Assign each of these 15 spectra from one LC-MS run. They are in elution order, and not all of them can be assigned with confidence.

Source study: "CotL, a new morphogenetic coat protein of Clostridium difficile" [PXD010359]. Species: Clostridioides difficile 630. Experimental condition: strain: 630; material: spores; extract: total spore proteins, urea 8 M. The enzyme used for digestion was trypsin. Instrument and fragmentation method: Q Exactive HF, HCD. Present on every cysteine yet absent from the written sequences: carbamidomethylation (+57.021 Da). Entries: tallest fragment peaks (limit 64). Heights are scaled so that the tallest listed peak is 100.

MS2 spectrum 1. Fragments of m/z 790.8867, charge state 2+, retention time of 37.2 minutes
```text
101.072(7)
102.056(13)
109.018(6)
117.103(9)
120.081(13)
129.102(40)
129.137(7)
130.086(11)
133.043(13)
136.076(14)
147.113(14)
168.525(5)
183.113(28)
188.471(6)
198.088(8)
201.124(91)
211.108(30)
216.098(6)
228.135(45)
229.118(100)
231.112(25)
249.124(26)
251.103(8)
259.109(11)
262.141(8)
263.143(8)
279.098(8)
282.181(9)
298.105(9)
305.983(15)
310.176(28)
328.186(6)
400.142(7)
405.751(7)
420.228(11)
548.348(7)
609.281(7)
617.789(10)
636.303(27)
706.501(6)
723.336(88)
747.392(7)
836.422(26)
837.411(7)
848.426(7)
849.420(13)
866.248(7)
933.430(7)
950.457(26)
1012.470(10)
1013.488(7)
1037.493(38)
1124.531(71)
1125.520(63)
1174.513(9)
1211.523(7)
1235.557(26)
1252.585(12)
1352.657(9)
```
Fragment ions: 147.113: y1; 420.228: y3; 636.303: y5; 723.336: y6; 836.422: y7; 950.457: y8; 1037.493: y9; 1124.531: y10; 1252.585: y11; 229.118: b2; 328.186: b3; 129.102: y1-H2O; 130.086: y1-NH3; 933.430: y8-NH3; 1235.557: y11-NH3; 617.789: y11-H2O 2+; 211.108: b2-H2O; 310.176: b3-H2O; 1013.488: b10-H2O; 102.056: a1; 201.124: a2; 198.088: int QS-H2O; 216.098: int QS; 228.135: int VQ; 101.072: imm. Q; 133.043: imm. C(cam)
Assignment: EVVQSSNISSECIK with an M+1 precursor
Match probability: 0.99
Close rivals: none

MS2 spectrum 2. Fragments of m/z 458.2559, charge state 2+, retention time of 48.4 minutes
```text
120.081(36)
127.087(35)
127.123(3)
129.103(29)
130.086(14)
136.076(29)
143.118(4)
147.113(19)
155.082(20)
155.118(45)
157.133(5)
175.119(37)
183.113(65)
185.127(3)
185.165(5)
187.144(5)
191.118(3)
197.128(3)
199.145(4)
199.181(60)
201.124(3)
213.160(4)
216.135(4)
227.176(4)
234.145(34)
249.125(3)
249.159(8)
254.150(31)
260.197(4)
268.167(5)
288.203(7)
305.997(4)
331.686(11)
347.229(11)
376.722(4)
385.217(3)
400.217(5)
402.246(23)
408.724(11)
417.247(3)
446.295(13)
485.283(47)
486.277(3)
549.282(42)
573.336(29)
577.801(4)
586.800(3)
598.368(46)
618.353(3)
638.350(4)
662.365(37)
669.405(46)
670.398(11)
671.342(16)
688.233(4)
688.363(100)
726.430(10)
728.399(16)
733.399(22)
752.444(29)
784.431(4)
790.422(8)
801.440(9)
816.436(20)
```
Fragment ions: 175.119: y1; 288.203: y2; 402.246: y3; 549.282: y4; 662.365: y5; 331.686: y5 2+; 733.399: y6; 790.422: y7; 183.113: b2; 254.150: b3; 385.217: y3-NH3; 485.283: y4-CH4SO; 598.368: y5-CH4SO; 669.405: y6-CH4SO; 726.430: y7-CH4SO; 155.118: a2
Assignment: (+26.02)-VGALM(+15.99)NIR
Match probability: 0.75
Close rivals: something unlisted (prob. 0.25)

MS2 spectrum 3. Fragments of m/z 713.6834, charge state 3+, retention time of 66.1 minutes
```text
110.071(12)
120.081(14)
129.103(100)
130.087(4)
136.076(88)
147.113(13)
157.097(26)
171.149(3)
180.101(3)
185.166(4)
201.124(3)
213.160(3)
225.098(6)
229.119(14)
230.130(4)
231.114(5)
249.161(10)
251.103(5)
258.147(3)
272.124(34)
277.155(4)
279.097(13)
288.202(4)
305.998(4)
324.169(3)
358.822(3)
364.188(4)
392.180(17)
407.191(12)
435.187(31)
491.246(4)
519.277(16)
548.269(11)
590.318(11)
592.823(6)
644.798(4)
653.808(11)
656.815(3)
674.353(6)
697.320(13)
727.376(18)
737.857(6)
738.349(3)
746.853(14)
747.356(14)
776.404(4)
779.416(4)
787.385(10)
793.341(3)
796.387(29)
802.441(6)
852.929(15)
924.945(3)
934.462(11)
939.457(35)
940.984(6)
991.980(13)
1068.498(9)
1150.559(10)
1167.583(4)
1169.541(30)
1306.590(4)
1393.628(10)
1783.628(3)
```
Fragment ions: 147.113: y1; 519.277: y5; 590.318: y6; 727.376: y7; 364.188: y7 2+; 939.457: y9; 1068.498: y10; 1169.541: y11; 1306.590: y12; 653.808: y12 2+; 1393.628: y13; 697.320: y13 2+; 746.853: y14 2+; 796.387: y15 2+; 852.929: y16 2+; 934.462: y17 2+; 991.980: y18 2+; 157.097: b1; 272.124: b2; 435.187: b3; 548.269: b4; 130.087: y1-NH3; 258.147: y2-H2O; 644.798: y12-H2O 2+; 737.857: y14-H2O 2+; 738.349: y14-NH3 2+; 787.385: y15-H2O 2+; 129.103: a1; 407.191: a3; 185.166: int IV-CO; 201.124: int VE-CO; 213.160: int IV; 225.098: int SH; 229.119: int VE; 249.161: int YI-CO; 251.103: int DY-CO; 277.155: int YI; 279.097: int DY; 324.169: int VSH; 392.180: int DYI; 110.071: imm. H; 136.076: imm. Y; 747.356: y14 2+ iso1
Assignment: (+43.01)-IDYIVVSHTEPDHAGSVEK
Match probability: 0.85
Close rivals: something unlisted (prob. 0.15)

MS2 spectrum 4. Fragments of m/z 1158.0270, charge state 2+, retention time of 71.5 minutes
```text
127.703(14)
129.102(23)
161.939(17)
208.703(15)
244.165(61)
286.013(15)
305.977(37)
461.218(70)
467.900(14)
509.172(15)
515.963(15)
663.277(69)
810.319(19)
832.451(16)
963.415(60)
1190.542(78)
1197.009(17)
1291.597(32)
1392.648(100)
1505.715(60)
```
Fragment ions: 244.165: y2; 461.218: y4; 663.277: y6; 963.415: y9; 1190.542: y12; 1291.597: y13; 1392.648: y14; 1505.715: y15; 509.172: b4; 810.319: b7; 129.102: y1-H2O
Assignment: MM(+15.99)TEMGLLTTGGLSNVSN(+0.98)GCPK
Match probability: 0.45
Close rivals: M(+15.99)MTEMGLLTTGGLSNVSN(+0.98)GCPK (prob. 0.40); something unlisted (prob. 0.15)

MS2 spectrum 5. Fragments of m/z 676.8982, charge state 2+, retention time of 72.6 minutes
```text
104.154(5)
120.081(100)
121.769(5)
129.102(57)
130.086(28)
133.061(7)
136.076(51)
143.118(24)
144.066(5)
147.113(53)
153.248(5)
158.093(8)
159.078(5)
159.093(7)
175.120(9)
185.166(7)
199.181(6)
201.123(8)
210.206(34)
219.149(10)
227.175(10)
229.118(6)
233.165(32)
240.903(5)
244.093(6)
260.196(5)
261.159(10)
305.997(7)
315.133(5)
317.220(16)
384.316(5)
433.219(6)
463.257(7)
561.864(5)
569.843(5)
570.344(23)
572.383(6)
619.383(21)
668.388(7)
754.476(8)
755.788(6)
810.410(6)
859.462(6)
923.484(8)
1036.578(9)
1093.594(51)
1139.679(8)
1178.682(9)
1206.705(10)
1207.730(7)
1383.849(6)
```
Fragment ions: 147.113: y1; 260.196: y2; 317.220: y3; 754.476: y7; 561.864: y10 2+; 619.383: y11 2+; 810.410: b7; 923.484: b8; 1036.578: b9; 1093.594: b10; 1206.705: b11; 129.102: y1-H2O; 130.086: y1-NH3; 1178.682: a11; 668.388: parent-NH3 2+
Assignment: N(+0.98)DVIRPNILGIK
Match probability: 0.99
Close rivals: none

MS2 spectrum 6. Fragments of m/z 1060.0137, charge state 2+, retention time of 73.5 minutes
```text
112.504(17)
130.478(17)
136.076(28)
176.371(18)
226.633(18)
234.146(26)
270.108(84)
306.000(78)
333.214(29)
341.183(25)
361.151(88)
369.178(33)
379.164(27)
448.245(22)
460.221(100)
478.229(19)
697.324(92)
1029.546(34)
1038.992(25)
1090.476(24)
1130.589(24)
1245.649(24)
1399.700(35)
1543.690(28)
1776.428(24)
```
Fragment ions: 234.146: y2; 333.214: y3; 448.245: y4; 1029.546: y10; 1130.589: y11; 1245.649: y12; 379.164: b3; 478.229: b4; 1090.476: b9; 361.151: b3-H2O; 460.221: b4-H2O; 136.076: imm. Y
Assignment: (+43.01)-YATVVHCDTPTGVLNDVSK
Match probability: 0.40
Close rivals: something unlisted (prob. 0.60)

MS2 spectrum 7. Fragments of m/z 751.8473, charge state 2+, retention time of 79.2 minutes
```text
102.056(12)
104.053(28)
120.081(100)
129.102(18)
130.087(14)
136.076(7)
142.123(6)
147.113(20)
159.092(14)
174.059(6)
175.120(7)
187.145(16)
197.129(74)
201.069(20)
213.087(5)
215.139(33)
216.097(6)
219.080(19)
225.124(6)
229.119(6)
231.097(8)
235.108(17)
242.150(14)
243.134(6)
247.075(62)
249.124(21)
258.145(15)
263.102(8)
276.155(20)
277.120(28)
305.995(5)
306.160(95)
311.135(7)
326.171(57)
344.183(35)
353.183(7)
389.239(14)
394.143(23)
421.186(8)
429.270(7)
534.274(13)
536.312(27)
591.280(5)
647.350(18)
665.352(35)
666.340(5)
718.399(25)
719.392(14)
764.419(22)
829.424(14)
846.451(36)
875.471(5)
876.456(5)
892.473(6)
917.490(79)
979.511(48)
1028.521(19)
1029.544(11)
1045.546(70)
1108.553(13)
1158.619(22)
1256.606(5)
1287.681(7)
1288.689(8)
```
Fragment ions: 147.113: y1; 276.155: y2; 389.239: y3; 536.312: y4; 665.352: y5; 764.419: y6; 892.473: y7; 979.511: y8; 1108.553: y9; 247.075: b2; 394.143: b3; 129.102: y1-H2O; 130.087: y1-NH3; 258.145: y2-H2O; 219.080: a2; 102.056: imm. E; 104.053: imm. M; 120.081: imm. F
Assignment: MDFESQVEFLEK with an M+1 precursor
Match probability: 0.99
Close rivals: none

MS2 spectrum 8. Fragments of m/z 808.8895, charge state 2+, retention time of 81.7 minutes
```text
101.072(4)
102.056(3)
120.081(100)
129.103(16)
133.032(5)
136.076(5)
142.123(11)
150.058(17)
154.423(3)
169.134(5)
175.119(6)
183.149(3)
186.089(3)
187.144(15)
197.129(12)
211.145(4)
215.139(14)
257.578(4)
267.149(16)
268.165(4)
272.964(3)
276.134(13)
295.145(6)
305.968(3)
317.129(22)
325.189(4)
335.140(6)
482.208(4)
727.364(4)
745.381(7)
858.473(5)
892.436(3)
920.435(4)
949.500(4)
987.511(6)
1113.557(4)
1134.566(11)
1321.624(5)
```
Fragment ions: 150.058: y1; 335.140: y3; 482.208: y4; 215.139: b2; 745.381: b7; 858.473: b8; 987.511: b9; 1134.566: b10; 317.129: y3-H2O; 197.129: b2-H2O; 268.165: b3-H2O; 727.364: b7-H2O; 187.144: a2; 186.089: int QG; 267.149: int FF-CO; 276.134: int FQ; 295.145: int FF; 101.072: imm. Q; 102.056: imm. E; 120.081: imm. F
Assignment: LTADSKEIEFFQGM with an M+1 precursor
Match probability: 0.99
Close rivals: none

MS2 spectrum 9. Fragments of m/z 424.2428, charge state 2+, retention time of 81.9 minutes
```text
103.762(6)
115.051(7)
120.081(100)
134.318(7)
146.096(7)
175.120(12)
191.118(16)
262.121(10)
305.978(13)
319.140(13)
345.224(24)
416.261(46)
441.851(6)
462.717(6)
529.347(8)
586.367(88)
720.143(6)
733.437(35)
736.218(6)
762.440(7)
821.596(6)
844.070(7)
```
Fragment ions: 175.120: y1; 345.224: y3; 416.261: y4; 529.347: y5; 586.367: y6; 733.437: y7; 115.051: b1; 262.121: b2; 319.140: b3; 120.081: imm. F
Assignment: (+43.01)-AFGLAGIR
Match probability: 0.90
Close rivals: none

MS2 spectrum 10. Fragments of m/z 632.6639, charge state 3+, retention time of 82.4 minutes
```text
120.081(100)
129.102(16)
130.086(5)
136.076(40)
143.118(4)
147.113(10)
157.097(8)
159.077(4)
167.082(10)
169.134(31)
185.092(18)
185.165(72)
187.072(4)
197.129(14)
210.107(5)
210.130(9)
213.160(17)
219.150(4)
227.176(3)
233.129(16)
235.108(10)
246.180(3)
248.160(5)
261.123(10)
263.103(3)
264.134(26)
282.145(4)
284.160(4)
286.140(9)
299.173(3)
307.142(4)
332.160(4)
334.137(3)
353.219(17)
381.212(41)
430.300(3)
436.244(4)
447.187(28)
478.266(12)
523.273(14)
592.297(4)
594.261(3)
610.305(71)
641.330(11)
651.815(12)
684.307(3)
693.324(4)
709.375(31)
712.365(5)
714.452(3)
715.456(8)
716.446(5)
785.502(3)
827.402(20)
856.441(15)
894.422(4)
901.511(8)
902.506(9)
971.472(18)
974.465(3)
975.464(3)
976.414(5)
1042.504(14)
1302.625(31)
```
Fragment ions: 147.113: y1; 248.160: y2; 436.244: y4; 523.273: y5; 610.305: y6; 709.375: y7; 856.441: y8; 971.472: y9; 1042.504: y10; 1302.625: y12; 651.815: y12 2+; 213.160: b2; 129.102: y1-H2O; 130.086: y1-NH3; 592.297: y6-H2O; 185.165: a2; 157.097: int PS-CO; 159.077: int AD-CO; 167.082: int PS-H2O; 169.134: int PV-CO; 185.092: int PS; 187.072: int AD; 197.129: int PV; 233.129: int PY-CO; 235.108: int YA; 261.123: int PY; 263.103: int DF; 264.134: int PSP-H2O; 282.145: int PSP; 284.160: int SPV; 332.160: int PYA; 381.212: int PSPV; 447.187: int PYAD; 478.266: int PSPVP; 594.261: int PYADF; 641.330: int PSPVPY; 693.324: int PYADFV; 120.081: imm. F; 136.076: imm. Y
Assignment: VIPSPVPYADFVSSSTTK with an M+1 precursor
Match probability: 0.99
Close rivals: none

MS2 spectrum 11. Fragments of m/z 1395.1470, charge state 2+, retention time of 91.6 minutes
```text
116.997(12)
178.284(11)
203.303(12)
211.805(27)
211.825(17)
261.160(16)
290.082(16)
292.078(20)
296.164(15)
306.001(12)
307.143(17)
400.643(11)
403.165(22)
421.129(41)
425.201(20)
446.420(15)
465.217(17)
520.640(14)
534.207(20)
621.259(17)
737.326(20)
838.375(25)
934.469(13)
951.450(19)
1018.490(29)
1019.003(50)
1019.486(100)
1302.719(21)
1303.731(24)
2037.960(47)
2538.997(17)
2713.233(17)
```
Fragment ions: 307.143: y2; 465.217: y4; 737.326: y7; 838.375: y8; 951.450: y9; 1018.490: y20 2+; 292.078: b2; 421.129: b3; 534.207: b4; 403.165: int CEL; 425.201: int PPTE
Assignment: MCELFAPPTETNFGGALLTGSQSACK with an M+2 precursor
Match probability: 0.90
Close rivals: none

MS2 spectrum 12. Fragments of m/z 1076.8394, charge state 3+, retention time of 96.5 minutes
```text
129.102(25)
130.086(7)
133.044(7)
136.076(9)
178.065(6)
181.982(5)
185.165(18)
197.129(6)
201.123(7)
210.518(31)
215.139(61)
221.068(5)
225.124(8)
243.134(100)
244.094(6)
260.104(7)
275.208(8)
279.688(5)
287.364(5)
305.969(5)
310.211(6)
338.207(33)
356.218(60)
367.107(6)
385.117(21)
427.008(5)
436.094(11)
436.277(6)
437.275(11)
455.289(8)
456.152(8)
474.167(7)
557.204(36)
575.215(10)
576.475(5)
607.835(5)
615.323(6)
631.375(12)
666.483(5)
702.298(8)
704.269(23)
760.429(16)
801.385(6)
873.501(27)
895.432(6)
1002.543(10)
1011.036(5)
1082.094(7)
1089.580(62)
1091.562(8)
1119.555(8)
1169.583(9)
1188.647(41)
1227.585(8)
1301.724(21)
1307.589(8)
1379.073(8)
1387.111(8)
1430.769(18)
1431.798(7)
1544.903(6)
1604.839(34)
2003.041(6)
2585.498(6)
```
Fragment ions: 275.208: y2; 631.375: y5; 760.429: y6; 873.501: y7; 1002.543: y8; 1089.580: y9; 1188.647: y10; 1301.724: y11; 1430.769: y12; 1011.036: y18 2+; 1119.555: y20 2+; 1227.585: y22 2+; 1307.589: y23 2+; 243.134: b2; 356.218: b3; 455.289: b4; 615.323: b5; 129.102: y1-H2O; 130.086: y1-NH3; 2003.041: y18-H2O; 1379.073: y24-NH3 2+; 225.124: b2-H2O; 338.207: b3-H2O; 437.275: b4-H2O; 215.139: a2; 201.123: int SL; 244.094: int EN; 260.104: int VC; 436.094: int CCD; 133.044: imm. C(cam)
Assignment: ELLVCCDTGCTSSN(+0.98)SLEIVSELENEIKK
Match probability: 0.80
Close rivals: ELLVCCDTGCTSSNSLEIVSELENEIKK with an M+1 precursor (prob. 0.10)

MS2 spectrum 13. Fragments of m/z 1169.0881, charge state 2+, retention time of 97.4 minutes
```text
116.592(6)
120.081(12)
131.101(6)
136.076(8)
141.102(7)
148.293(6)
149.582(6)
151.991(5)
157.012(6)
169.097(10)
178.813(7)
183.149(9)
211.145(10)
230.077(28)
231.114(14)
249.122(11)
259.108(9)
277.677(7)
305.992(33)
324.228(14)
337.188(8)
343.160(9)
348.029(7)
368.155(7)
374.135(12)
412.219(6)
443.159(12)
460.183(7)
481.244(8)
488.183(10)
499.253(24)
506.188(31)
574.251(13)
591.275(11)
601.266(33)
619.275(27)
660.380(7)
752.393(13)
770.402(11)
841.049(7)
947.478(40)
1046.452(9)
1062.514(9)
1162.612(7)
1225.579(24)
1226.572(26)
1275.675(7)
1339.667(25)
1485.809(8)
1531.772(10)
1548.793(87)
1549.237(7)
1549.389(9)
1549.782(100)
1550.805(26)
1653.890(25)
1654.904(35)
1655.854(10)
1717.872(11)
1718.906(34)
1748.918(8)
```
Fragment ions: 1226.572: y10; 1339.667: y11; 1549.782: y13; 1717.872: y15; 506.188: b4; 619.275: b5; 1062.514: y9-NH3; 1531.772: y13-H2O; 1653.890: y15-CH4SO; 259.108: b2-H2O; 374.135: b3-H2O; 488.183: b4-H2O; 601.266: b5-H2O; 249.122: a2; 591.275: a5; 324.228: int PIL; 343.160: int DNI; 120.081: imm. F; 1654.904: y15-CH4SO iso1
Assignment: EFDNIPAPILFTTNCLM(+15.99)PVK with an M+1 precursor
Match probability: 0.70
Close rivals: something unlisted (prob. 0.30)

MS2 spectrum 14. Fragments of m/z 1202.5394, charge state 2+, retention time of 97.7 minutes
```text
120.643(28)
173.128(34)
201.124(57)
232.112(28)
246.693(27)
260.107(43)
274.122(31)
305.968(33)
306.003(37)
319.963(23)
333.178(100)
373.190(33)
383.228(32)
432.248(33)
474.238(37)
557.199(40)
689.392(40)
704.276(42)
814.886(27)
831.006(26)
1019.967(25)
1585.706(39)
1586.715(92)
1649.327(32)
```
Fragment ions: 333.178: y3; 432.248: y4; 689.392: y7; 1585.706: y15; 201.124: b2; 474.238: b4; 173.128: a2; 373.190: int VIC
Assignment: TVICVMN(+0.98)PDFMMGSMGSIVGEK
Match probability: 0.85
Close rivals: TVICVMNPDFMMGSMGSIVGEK with an M+1 precursor (prob. 0.05)

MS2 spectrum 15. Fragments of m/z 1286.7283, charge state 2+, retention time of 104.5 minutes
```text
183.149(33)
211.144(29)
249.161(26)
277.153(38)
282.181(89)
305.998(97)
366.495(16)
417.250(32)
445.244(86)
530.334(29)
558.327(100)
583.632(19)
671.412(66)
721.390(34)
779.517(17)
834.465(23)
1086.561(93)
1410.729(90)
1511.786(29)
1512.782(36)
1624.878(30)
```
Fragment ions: 1086.561: y10; 1410.729: y13; 1511.786: y14; 1624.878: y15; 277.153: b2; 671.412: b6; 834.465: b7; 249.161: a2; 282.181: int PLA; 445.244: int PLAY; 558.327: int PLAYI; 1512.782: y14 iso1
Assignment: YLIPLAYIITPNIPEAEEITGIK with an M+1 precursor
Match probability: 0.90
Close rivals: none